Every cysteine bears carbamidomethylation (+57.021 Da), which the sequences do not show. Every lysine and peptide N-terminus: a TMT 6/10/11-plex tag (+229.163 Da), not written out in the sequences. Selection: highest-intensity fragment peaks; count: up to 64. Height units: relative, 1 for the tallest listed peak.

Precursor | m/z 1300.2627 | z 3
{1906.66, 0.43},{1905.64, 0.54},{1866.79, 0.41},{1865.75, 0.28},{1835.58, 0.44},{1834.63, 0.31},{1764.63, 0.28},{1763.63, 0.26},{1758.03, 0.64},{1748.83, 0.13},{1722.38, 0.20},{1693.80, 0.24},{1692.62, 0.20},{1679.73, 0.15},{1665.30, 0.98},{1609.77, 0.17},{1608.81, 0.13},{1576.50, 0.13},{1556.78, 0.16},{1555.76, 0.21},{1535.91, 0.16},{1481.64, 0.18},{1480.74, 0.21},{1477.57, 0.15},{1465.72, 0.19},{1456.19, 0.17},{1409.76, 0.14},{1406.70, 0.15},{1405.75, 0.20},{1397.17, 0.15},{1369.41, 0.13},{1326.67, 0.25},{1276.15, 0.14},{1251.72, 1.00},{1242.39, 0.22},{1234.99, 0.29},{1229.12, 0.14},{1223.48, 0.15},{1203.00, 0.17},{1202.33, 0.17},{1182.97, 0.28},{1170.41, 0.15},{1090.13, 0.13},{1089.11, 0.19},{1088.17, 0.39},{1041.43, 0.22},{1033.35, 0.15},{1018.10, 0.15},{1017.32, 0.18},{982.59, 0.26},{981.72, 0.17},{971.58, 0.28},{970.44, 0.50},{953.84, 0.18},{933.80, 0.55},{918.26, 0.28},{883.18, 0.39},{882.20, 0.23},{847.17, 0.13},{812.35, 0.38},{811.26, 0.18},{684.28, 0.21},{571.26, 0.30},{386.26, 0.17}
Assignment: MGPPS[+79.9663]PGDDEEEAAAAAGAPAAAGATGDLASAQLGGAPNR - 0.90
Mods: phosphorylation on S5
Formula: C155[13C]4H254N46[15N]O63PS
Matched intensity: 45%
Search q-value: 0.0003
Protein match: Isoform 5 of Transcription factor Sp3 (SP3, Q02447-5)
Protein's organism: Homo sapiens
Neutral mass: 3897.766 Da
Residues the ladder does not order: M1-A15, G18-A19, P20-A23, G24-T26, G27-L29, G35-A37, P38-R40
Peak annotations: 386.26 = y3 | 571.26 = y6 | 684.28 = y7 | 812.35 = y8 | 883.18 = y9 | 933.80 = y21++ | 970.44 = y10 | 971.58 = y10 M+1 | 1017.32 = b20-H3PO4++ or b19++ | 1033.35 = y24++ | 1041.43 = y11 | 1088.17 = b22-H3PO4++ | 1326.67 = y14 | 1456.19 = b30-H2O++ | 1480.74 = y16-H2O | 1481.64 = y16-H2O M+1 | 1555.76 = y17 | 1556.78 = y17 M+1 | 1609.77 = y18-NH3 | 1679.73 = y19-H2O | 1692.62 = b14 or y37++ | 1763.63 = b15 | 1764.63 = b15 M+1 | 1834.63 = b16 | 1865.75 = y21 | 1905.64 = b17 | 1906.66 = b17 M+1

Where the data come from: The sample was sourced from Homo sapiens. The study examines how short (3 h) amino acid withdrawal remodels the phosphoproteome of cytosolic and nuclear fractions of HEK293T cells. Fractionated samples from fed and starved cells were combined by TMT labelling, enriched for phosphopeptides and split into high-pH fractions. Sample details: strain: HEK293T; material: cells; extract: phosphopeptide enrichment (Fe-NTA); fraction: 4. Enzyme: trypsin. How were the spectra acquired? On Orbitrap Fusion Lumos, using CID. The fragment scans are low resolution (about ±0.5 m/z).